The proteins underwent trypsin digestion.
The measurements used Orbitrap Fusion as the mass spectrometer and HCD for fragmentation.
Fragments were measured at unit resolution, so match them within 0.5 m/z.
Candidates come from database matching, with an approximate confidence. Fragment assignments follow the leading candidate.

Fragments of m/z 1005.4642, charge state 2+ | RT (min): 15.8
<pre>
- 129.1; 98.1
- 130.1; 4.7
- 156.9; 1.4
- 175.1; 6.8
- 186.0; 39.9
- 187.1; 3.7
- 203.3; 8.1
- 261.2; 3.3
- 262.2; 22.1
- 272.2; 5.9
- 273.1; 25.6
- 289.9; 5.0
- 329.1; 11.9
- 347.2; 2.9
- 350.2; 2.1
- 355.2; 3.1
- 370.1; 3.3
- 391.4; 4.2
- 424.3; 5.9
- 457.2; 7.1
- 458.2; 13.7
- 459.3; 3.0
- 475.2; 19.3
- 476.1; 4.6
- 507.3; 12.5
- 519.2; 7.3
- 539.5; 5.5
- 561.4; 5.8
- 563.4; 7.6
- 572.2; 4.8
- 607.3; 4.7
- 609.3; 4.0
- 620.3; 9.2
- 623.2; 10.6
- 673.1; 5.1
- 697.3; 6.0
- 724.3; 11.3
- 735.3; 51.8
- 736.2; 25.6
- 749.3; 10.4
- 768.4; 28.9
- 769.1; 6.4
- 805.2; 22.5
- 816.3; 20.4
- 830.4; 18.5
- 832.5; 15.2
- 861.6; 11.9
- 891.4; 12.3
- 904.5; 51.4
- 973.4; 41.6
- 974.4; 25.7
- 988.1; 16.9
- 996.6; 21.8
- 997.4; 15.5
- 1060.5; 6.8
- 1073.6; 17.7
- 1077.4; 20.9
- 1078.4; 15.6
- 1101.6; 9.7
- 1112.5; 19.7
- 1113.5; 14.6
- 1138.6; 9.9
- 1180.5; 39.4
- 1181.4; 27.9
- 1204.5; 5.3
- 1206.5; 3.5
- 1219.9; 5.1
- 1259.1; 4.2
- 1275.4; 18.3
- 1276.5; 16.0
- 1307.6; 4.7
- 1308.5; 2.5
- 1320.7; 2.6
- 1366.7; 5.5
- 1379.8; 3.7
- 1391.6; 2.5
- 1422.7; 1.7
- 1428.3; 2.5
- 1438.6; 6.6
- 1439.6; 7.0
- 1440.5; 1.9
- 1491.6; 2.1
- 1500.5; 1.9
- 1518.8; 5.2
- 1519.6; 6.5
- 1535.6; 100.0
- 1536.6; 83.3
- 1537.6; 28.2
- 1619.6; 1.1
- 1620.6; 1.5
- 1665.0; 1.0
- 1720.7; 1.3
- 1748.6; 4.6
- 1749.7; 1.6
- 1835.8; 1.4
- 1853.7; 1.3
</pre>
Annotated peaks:
- 262.2: y2
- 519.2: y4
- 620.3: y5
- 1112.5: y9
- 1438.6: y11
- 1535.6: y12
- 768.4: y12++
- 832.5: y13++
- 904.5: y15++
- 289.9: b3
- 347.2: b4
- 572.2: b6
- 735.3: b7
- 1491.6: b13
- 1619.6: b14
- 1748.6: b15
- 1835.8: b16
- 329.1: b4-H2O
- 457.2: b5-H2O
- 458.2: b5-NH3
- 475.2: b5 or y8++
- 996.6: precursor-H2O++
- 459.3: b5-NH3 isotope
- 736.2: b7 isotope
- 1113.5: y9 isotope
- 1439.6: y11 isotope
- 1536.6: y12 isotope
- 1749.7: b15 isotope
Proposed sequence: SDSGKPYYYNSQTKESR - firm, 99%
Mods: none
Elemental formula: C86H128N24O32
Precursor error: +0.6 ppm
Cleavages seen: 12 of 16
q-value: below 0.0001
Protein: Pre-mRNA-processing factor 40 homolog A (Prpf40a, Q9R1C7)
Organism: Mus musculus
Neutral mass: 2008.914 Da
Residues the ladder does not order: S1-D2, Y9-Q12